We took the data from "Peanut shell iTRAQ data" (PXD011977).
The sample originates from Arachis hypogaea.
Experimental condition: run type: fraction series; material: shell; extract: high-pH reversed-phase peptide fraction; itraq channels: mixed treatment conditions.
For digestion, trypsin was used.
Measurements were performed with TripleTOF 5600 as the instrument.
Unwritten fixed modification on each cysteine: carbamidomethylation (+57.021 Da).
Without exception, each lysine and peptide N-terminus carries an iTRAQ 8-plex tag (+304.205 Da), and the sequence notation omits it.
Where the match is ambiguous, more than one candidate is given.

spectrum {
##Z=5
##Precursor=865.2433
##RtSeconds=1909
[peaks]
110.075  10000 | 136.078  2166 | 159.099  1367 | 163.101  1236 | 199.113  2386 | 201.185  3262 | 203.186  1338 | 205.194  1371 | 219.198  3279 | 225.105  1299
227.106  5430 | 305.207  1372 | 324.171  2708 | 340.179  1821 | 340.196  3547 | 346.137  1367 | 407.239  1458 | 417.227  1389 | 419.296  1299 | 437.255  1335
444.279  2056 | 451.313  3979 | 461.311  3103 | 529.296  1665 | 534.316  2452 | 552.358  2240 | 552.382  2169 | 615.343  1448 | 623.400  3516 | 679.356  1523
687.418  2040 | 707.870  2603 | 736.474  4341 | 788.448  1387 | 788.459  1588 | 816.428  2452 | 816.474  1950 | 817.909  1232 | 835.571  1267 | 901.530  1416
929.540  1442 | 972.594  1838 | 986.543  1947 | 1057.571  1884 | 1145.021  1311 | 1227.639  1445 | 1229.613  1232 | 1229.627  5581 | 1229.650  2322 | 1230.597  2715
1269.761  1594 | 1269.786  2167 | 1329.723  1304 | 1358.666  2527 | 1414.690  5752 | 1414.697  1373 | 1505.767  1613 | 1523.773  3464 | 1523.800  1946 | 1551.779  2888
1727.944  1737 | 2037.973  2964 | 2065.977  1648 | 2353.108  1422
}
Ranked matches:
1. RPEEIGAGDQGHM[Oxidation]FGYATDETPELMPLSHVLATK	0.55
2. RPEEIGAGDQGHMFGYATDETPELM[Oxidation]PLSHVLATK	0.40
The site of the modification is ambiguous.
Interpreted peaks under the best match: 136.078 -> imm. Y; 451.313 -> y_1; 461.311 -> b_1; 529.296 -> b_7^2; 552.358 -> y_2; 623.400 -> y_3; 679.356 -> b_10^2; 687.418 -> b_3; 707.870 -> b_11^2; 736.474 -> y_4; 835.571 -> y_5; 929.540 -> b_5; 986.543 -> b_6; 1229.650 -> b_9; 1269.786 -> y_9; 1414.697 -> b_11; 1551.779 -> b_12; 2037.973 -> a_16; 2065.977 -> b_16; 2353.108 -> b_19